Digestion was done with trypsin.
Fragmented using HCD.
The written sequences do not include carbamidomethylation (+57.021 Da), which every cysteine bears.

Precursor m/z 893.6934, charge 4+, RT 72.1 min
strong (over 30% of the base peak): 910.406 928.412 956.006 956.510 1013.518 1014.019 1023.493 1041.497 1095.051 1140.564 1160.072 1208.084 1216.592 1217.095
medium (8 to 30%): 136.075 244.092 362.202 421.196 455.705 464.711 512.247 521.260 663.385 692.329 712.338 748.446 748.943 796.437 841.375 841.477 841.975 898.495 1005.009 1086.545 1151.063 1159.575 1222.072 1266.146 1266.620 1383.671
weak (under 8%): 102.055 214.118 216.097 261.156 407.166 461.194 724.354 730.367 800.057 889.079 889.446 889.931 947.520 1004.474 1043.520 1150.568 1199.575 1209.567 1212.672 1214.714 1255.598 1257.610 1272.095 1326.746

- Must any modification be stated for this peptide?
  Yes, it carries acetylation on the N-terminus.

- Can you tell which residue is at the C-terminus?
  Lysine, i.e. K.

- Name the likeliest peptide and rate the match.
  * (ac)-FAHTNVESLVNEYDDNGEGIILFRPSHLTNK | 0.99

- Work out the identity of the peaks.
  immonium E (102.055); immonium Y (136.075); int. NV (214.118); int. TN (216.097); int. NE (244.092); y2 (261.156); y3 (362.202); b7(2+) (421.196); b8-H2O(2+) (455.705); b8(2+) (464.711); b9-H2O(2+) (512.247); b9(2+) (521.260); y11(2+) (663.385); b12(2+) (692.329); b6 (712.338); y19(3+) (730.367); y13(2+) (748.446); y13(2+) M+1 (748.943); y7 (796.437); b7 (841.375); y15(2+) (841.477); y15(2+) M+1 (841.975); precursor-NH3(4+) (889.446); y16(2+) (898.495); b8-H2O (910.406); b8 (928.412); y17(2+) (956.006); y17(2+) M+1 (956.510); y18-NH3(2+) (1005.009); y18(2+) (1013.518); y18(2+) M+1 (1014.019); b9-H2O (1023.493); b9 (1041.497); y19-NH3(2+) (1086.545); y19(2+) (1095.051); b10 (1140.564); y20-H2O(2+) (1150.568); y20-NH3(2+) (1151.063); y20(2+) (1159.575); y20(2+) M+1 (1160.072); y21-NH3(2+) (1208.084); y10 (1212.672); y21(2+) (1216.592); y21(2+) M+1 (1217.095); y22-NH3(2+) (1257.610); y22(2+) (1266.146); b12 (1383.671)

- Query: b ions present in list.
  b6, b7, b8, b9, b10 and b12.

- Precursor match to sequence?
  The calculated m/z equals 893.6918; accordingly, the error equals +1.8 ppm.

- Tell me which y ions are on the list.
  y2, y3, y7, y10, y11, y13, y15, y16, y17, y18, y19, y20, y21 and y22.